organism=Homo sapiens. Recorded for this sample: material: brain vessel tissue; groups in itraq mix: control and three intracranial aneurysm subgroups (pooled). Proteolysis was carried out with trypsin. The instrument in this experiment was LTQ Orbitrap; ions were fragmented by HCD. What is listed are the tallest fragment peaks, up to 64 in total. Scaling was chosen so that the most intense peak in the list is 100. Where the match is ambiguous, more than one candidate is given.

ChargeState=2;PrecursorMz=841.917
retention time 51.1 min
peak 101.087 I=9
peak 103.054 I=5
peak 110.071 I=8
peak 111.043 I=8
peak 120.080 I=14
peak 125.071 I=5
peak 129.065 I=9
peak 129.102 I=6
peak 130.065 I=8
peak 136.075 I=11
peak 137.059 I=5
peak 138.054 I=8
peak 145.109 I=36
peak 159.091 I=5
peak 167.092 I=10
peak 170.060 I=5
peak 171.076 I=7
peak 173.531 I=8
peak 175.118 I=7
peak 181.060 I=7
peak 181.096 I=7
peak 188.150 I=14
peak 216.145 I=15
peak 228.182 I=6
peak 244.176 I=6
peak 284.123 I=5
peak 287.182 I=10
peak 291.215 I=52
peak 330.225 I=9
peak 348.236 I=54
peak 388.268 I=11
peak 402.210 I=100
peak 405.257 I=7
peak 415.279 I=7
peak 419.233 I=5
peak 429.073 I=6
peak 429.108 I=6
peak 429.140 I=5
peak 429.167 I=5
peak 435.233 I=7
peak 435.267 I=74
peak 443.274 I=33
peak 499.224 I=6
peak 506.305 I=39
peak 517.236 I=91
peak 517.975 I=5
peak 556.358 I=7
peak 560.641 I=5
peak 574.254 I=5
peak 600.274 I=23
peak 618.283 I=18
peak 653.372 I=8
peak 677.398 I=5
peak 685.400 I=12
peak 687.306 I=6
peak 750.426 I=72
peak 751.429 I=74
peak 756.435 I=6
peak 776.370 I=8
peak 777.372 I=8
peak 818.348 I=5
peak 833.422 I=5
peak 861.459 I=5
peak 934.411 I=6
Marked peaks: 291.22 y1 +K[iTRAQ4plex], 348.24 y2 +G, 435.27 y3 +S, 506.31 y4 +A, 653.37 y5 +F, 750.43 y6 +P, 216.15 b1 +[iTRAQ4plex]-A, 287.18 b2 +A, 402.21 b3 +D, 517.24 b4 +D, 618.28 b5 +T, 330.23 y2-H2O, 861.46 y7-H2O, 499.22 b4-H2O, 600.27 b5-H2O, 188.15 a1, 120.08 F immonium, 159.09 W immonium, 145.11 whole tag
Call: [iTRAQ4plex]-AADDTWEPFASGK[iTRAQ4plex], probability 99%
Modifications: an iTRAQ 4-plex tag on the N-terminus and an iTRAQ 4-plex tag on K13; Molecular formula: C70[13C]6H111N17[15N]2O24; Explained intensity: 62%; Cleavages seen: 11 of 12; Precursor neutral mass: 1681.819 Da